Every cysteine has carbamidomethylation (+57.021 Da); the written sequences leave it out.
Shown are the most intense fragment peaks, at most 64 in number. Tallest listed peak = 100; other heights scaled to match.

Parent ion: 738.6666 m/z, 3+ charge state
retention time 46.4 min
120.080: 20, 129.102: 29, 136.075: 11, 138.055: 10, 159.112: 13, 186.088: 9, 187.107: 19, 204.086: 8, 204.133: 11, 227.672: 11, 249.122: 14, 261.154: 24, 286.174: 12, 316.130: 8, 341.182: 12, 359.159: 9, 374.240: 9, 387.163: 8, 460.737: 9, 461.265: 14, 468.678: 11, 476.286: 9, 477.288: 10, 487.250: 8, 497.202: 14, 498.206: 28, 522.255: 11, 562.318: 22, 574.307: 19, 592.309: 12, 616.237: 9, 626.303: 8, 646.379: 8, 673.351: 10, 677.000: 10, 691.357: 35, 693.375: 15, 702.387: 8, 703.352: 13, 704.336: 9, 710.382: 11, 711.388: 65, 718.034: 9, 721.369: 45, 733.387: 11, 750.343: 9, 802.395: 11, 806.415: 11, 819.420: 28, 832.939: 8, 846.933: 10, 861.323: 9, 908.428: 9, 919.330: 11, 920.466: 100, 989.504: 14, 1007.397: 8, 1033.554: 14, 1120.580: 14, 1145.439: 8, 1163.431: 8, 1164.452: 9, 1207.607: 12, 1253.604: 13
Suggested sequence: EFGANDNMGASSITQETSLGGK, 0.99
Calculated mass: 2212.9906 Da; Error: -5.7 ppm; Share of listed intensity explained: 48%; Bond coverage: 11 of 21; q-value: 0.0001; Taxon: Homo sapiens
Assigned peaks:
120.080: 20 = imm(F), 129.102: 29 = y1-18, 136.075: 11 = none, 138.055: 10 = none, 159.112: 13 = none, 186.088: 9 = AN internal, 187.107: 19 = y2-17, 204.086: 8 = none, 204.133: 11 = y2, 227.672: 11 = none, 249.122: 14 = a2, 261.154: 24 = y3, 286.174: 12 = none, 316.130: 8 = b3-18, 341.182: 12 = none, 359.159: 9 = none, 374.240: 9 = y4, 387.163: 8 = b4-18, 460.737: 9 = y9^2+, 461.265: 14 = y5, 468.678: 11 = none, 476.286: 9 = none, 477.288: 10 = none, 487.250: 8 = none, 497.202: 14 = none, 498.206: 28 = none, 522.255: 11 = none, 562.318: 22 = y6, 574.307: 19 = none, 592.309: 12 = none, 616.237: 9 = b6-18, 626.303: 8 = none, 646.379: 8 = none, 673.351: 10 = y7-18, 677.000: 10 = none, 691.357: 35 = y7, 693.375: 15 = none, 702.387: 8 = none, 703.352: 13 = none, 704.336: 9 = none, 710.382: 11 = none, 711.388: 65 = none, 718.034: 9 = none, 721.369: 45 = none, 733.387: 11 = none, 750.343: 9 = none, 802.395: 11 = y8-17, 806.415: 11 = none, 819.420: 28 = y8, 832.939: 8 = none, 846.933: 10 = none, 861.323: 9 = b8-18, 908.428: 9 = none, 919.330: 11 = b9-17, 920.466: 100 = y9, 989.504: 14 = none, 1007.397: 8 = b10, 1033.554: 14 = y10, 1120.580: 14 = y11, 1145.439: 8 = none, 1163.431: 8 = b12-18, 1164.452: 9 = none, 1207.607: 12 = y12, 1253.604: 13 = none

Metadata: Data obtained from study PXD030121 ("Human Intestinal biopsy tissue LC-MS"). The sample material stems from Homo sapiens. Experimental condition: material: colon biopsy tissue; clinical group: severe ulcerative colitis; treatment: none (no infliximab history). Digestion protease: trypsin. Data were collected with HCD fragmentation on Orbitrap Exploris 480.